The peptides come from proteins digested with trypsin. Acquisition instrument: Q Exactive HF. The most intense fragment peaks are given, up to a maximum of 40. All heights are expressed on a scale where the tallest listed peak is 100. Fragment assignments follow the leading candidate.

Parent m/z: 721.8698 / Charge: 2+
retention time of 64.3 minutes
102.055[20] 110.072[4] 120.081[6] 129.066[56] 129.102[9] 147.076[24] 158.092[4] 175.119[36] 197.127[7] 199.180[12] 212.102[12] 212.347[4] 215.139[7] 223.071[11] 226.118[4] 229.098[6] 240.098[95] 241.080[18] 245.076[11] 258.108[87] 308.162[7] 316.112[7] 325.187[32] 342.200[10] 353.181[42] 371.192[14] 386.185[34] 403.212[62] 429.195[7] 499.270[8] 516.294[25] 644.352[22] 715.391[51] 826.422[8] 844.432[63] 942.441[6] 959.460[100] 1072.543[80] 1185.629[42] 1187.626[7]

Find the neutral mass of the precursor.
The expression (m/z − 1.00728) × 2 evaluates to 1441.725 Da.

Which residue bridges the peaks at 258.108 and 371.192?
It works out to 113.084, which fits leucine or isoleucine (L/I) (residue mass 113.084).

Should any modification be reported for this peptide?
Nope.

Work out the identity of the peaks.
175.119 [y_1 +R] | 403.212 [y_3 +PM] | 516.294 [y_4 +L] | 644.352 [y_5 +Q] | 715.391 [y_6 +A] | 844.432 [y_7 +E] | 959.460 [y_8 +D] | 1072.543 [y_9 +I] | 1185.629 [y_10 +I] | 258.108 [b_2 +EQ] | 371.192 [b_3 +I] | 158.092 [y_1-NH3] | 386.185 [y_3-NH3] | 499.270 [y_4-NH3] | 826.422 [y_7-H2O] | 942.441 [y_8-NH3] | 240.098 [b_2-H2O] | 241.080 [b_2-NH3] | 353.181 [b_3-H2O] | 102.055 [a_1] | 229.098 [int. PM] | 245.076 [int. DE] | 316.112 [int. DEA] | 342.200 [int. IID] | 429.195 [int. IDEA]

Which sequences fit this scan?
EQIIDEAQLPMR, probability 99%

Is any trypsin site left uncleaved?
It has none.

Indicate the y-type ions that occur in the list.
y1, y3, y4, y5, y6, y7, y8, y9 and y10.

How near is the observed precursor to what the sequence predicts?
The mass error is +1.1 ppm, as the calculated m/z is 721.8690.

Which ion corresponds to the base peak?
The signal at m/z 959.460 is annotated y_8: the last 8 residues (DEAQLPMR), charge 1+.